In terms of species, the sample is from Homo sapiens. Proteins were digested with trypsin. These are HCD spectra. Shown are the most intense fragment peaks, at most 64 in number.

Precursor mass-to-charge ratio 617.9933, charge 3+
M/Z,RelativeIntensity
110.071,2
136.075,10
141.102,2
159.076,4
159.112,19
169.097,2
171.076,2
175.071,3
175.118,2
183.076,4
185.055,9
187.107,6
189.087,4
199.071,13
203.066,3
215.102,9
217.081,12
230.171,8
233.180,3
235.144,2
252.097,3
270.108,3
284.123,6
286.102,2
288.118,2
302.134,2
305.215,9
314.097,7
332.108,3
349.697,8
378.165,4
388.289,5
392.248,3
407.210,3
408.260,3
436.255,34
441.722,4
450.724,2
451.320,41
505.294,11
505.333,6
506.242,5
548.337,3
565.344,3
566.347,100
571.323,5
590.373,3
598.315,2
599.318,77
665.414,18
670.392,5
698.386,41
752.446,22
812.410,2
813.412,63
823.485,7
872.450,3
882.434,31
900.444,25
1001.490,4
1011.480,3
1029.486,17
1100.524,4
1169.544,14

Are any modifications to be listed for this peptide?
Yes, a TMTpro tag on the N-terminus and a TMTpro tag on K11.

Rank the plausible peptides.
(tmtpro)-MYVDSEASVDK(tmtpro) [0.99]

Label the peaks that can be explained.
Imm-Y	136.075
internal AS	159.076
internal SV-CO	159.112
internal SV-H2O	169.097
internal DS-CO	175.071
internal DS-H2O	185.055
internal SV	187.107
internal SE-CO	189.087
internal SE-H2O	199.071
internal DS	203.066
internal VD	215.102
internal SE	217.081
internal SEA-H2O	270.108
internal VDS-H2O	284.123
internal SEA	288.118
internal VDS	302.134
tag ion	305.215
internal DSE-H2O	314.097
internal DSE	332.108
internal YVD	378.165
a1	408.260
b1	436.255
y1	451.320
y2-H2O	548.337
y2	566.347
a2	571.323
b2	599.318
y3	665.414
a3	670.392
b3	698.386
y4	752.446
b4	813.412
y5	823.485
a5	872.450
b5-H2O	882.434
b5	900.444
a6	1001.490
b6-H2O	1011.480
b6	1029.486
b7	1100.524
b8-H2O	1169.544

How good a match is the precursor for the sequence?
The calculated value is m/z 617.9933, and the resulting error is 0.0 ppm.